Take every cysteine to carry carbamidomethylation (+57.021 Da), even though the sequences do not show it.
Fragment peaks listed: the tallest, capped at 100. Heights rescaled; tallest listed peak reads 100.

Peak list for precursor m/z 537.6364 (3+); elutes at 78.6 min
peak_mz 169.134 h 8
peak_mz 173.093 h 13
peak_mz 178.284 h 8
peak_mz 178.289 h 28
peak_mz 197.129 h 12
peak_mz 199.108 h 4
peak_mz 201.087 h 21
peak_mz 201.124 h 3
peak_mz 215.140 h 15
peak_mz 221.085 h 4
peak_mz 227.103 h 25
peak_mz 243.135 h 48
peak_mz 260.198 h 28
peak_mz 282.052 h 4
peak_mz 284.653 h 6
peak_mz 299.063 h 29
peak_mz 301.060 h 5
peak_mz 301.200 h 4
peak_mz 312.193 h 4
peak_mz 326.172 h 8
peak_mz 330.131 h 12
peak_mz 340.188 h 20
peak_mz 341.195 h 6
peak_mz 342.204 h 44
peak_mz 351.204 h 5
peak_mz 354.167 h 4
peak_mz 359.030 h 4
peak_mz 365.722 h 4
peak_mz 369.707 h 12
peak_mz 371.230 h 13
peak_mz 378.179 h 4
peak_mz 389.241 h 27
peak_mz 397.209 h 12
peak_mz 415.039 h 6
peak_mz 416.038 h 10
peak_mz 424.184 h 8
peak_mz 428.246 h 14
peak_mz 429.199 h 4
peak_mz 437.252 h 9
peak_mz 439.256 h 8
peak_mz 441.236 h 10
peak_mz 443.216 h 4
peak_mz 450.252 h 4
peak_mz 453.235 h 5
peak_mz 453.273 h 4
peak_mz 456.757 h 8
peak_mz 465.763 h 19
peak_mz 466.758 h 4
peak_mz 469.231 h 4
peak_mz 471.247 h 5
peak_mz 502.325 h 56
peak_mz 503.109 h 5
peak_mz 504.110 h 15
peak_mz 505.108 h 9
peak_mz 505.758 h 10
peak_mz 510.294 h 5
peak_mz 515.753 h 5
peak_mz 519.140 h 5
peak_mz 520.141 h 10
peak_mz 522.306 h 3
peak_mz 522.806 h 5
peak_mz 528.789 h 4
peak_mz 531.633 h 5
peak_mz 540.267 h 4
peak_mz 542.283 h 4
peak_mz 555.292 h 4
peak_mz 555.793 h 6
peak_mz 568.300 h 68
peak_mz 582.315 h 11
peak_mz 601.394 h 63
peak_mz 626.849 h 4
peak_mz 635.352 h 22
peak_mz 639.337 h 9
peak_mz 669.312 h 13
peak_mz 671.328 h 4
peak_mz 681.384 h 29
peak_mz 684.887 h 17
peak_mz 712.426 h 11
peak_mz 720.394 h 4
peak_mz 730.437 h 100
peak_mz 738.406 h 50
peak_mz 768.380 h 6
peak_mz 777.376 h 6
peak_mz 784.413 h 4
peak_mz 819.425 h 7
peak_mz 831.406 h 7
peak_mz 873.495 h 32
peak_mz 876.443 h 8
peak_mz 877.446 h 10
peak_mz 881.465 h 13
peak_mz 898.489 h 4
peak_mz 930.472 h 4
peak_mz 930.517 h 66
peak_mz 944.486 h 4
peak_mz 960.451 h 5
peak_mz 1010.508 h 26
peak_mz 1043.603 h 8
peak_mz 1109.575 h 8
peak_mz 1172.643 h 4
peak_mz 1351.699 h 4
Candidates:
#1 IEVPEIGE[Methyl]EVIEIK (0.90)
Chemical formula: C73H123N15O25
Mass error: +3.7 ppm
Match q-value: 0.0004
Species: Escherichia coli
Order not fixed by the main ion series: I1-E2, I13-K14
Interpreted peaks:
169.134: int VP-CO
173.093: int GE[Methyl]-CO
197.129: int VP
199.108: int PE-CO
201.087: int GE[Methyl]
215.140: a2
227.103: int PE
243.135: b2
260.198: y2
301.200: y5++
326.172: int EVP
330.131: int GE[Methyl]E
340.188: int PEI
342.204: b3
365.722: y6++
371.230: y3-H2O
389.241: y3
397.209: int PEIG
428.246: y7-H2O++
429.199: int GE[Methyl]EV
437.252: y7++
439.256: b4
443.216: int EIGE[Methyl]
456.757: y8-H2O++
465.763: y8++
471.247: int EVIE
502.325: y4
522.306: y9++
522.806: y9++ isotope
531.633: prec-H2O+++
540.267: int PEIGE[Methyl]
568.300: b5
601.394: y5
635.352: y11++
669.312: int PEIGE[Methyl]E
681.384: b6
684.887: y12++
712.426: y6-H2O
720.394: b7-H2O
730.437: y6
738.406: b7
873.495: y7
881.465: b8
930.517: y8
1010.508: b9
1043.603: y9
1109.575: b10
1172.643: y10
1351.699: b12

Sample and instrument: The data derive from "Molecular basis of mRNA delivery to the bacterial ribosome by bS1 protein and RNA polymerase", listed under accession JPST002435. Source species: Escherichia coli. Conditions of this sample: fraction: peptide SEC fraction 8. Proteins were cut into peptides with trypsin. The spectra come from Orbitrap Fusion Lumos, and fragmentation was by HCD.